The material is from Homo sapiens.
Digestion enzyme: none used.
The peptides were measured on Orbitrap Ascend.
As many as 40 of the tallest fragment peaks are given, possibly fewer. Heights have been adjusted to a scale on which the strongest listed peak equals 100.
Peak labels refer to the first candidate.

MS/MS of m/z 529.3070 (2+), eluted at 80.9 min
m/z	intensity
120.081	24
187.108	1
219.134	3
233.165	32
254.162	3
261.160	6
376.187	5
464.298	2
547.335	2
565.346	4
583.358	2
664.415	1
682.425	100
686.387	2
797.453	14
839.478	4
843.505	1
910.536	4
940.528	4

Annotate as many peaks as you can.
682.425 = y6; 233.165 = a2; 120.081 = immonium F; 797.453 = y7; 261.160 = b2; 376.187 = b3; 565.346 = int PRPLT; 940.528 = b8; 910.536 = y8; 839.478 = b7; 254.162 = int PR; 219.134 = y2; 464.298 = int PRPL; 664.415 = y6-18

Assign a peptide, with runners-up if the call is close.
FLDPRPLTV [firm]

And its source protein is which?
Cytochrome P450 1B1 (CYP1B1, Q16678), residues 190 to 198.

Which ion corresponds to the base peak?
m/z 682.425 is labelled y6, which refers to the last 6 residues (PRPLTV), charge 1+.

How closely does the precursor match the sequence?
Calc. m/z 529.3057, error +2.5 ppm.

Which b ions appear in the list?
b2, b3, b7 and b8.